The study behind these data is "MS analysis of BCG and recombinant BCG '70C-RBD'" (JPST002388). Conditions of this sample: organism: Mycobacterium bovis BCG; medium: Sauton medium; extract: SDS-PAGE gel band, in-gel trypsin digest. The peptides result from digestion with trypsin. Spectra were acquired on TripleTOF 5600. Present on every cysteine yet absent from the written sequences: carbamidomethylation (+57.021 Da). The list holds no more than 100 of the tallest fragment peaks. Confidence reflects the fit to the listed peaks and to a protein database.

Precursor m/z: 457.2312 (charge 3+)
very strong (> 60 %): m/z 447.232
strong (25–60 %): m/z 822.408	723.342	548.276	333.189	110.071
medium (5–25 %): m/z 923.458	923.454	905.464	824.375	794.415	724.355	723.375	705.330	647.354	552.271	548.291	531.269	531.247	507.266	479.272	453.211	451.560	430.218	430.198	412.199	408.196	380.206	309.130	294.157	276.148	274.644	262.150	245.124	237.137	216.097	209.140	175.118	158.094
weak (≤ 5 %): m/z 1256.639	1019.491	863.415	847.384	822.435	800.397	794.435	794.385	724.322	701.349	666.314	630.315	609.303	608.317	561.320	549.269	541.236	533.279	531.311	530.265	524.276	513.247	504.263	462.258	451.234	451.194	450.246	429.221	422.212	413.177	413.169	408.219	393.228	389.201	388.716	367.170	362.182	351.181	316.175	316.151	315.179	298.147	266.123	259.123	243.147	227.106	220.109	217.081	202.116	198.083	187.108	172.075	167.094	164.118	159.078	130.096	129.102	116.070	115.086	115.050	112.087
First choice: GGGVHVTDVTNASR
Certainty: near certain
Modifications: none | Precursor mass error: -2.1 ppm | Explained intensity: 74% | Bonds covered: 11 of 13 | Precursor neutral mass: 1368.672 Da | Residues the ladder does not order: V4-H5
Assigned peaks:
mz,ion
110.071,H immonium
112.087,R-NH3 immonium
115.050,b2
158.094,y1-NH3
159.078,AS internal
167.094,y3²⁺
172.075,b3
175.118,y1
198.083,TN-H2O internal
209.140,VH-CO internal
216.097,TN internal
217.081,TD internal
237.137,VH internal
245.124,y2-NH3
262.150,y2
266.123,y5-NH3²⁺
274.644,y5²⁺
294.157,GVH internal
315.179,y3-H2O
316.151,VTD internal
333.189,y3
351.181,GGVH internal
362.182,b8²⁺
380.206,a5
393.228,GVHV internal
408.196,b5
429.221,y4-H2O
430.198,y4-NH3
447.232,y4
451.234,p-H2O³⁺
451.560,p-NH3³⁺
453.211,HVTD internal
479.272,a6
507.266,b6
530.265,y5-H2O
531.247,y5-NH3
548.276,y5
608.317,b7
630.315,y6-NH3
647.354,y6
705.330,b8-H2O
723.342,b8
724.355,b8 13C
794.415,a9
822.408,b9
863.415,y8
905.464,b10-H2O
923.458,b10
1019.491,b11-H2O